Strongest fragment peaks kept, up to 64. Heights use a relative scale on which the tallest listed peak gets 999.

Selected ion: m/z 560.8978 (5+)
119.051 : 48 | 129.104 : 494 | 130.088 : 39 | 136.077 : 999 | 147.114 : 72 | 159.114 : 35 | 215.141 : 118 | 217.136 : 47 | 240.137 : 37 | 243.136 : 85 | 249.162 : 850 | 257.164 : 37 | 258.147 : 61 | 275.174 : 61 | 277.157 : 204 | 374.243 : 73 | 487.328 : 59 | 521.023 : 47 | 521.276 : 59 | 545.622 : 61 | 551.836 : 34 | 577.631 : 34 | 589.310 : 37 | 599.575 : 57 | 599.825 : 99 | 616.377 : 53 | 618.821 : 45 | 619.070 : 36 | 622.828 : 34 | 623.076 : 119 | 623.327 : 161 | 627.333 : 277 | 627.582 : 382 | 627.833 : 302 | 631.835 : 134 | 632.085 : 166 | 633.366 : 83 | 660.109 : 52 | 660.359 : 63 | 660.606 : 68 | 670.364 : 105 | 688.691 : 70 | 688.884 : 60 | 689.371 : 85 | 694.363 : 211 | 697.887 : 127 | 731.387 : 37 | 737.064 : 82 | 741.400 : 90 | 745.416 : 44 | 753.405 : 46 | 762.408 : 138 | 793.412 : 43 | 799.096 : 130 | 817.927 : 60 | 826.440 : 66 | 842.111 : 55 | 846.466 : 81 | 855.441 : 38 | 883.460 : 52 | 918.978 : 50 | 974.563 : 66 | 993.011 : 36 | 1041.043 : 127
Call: YLESVKPFANQEEYKKTEEIVQK
Estimated confidence: secure
Runners-up: none
Molecular formula: C127H198N30O41
Calculated mass: 2799.4331 Da
Error: +7.0 ppm
From protein: Peroxisomal carnitine O-octanoyltransferase (CROT, Q9UKG9)
Protein positions: 35-57
Taxon: Homo sapiens
Neutral mass: 2799.453 Da
Fragment ions: 129.104 = y1-H2O, 130.088 = y1-NH3, 136.077 = imm Y, 147.114 = y1, 215.141 = internal LE-CO, 243.136 = internal LE, 249.162 = a2, 257.164 = y2-H2O, 258.147 = y2-NH3, 275.174 = y2, 277.157 = b2, 374.243 = y3, 487.328 = y4, 551.836 = y9++, 589.310 = y14+++, 616.377 = y5, 633.366 = y10++, 688.884 = y11-H2O++, 689.371 = y11-NH3++, 694.363 = y17+++, 697.887 = y11++, 737.064 = y18+++, 745.416 = y6, 753.405 = y12-H2O++, 762.408 = y12++, 799.096 = y20+++, 817.927 = y13-NH3++, 826.440 = y13++, 842.111 = y21+++, 846.466 = y7, 883.460 = y14++, 918.978 = y15++, 974.563 = y8, 1041.043 = y17++

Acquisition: The sample comes from Homo sapiens. Protease used: trypsin. Method used for fragmentation: HCD.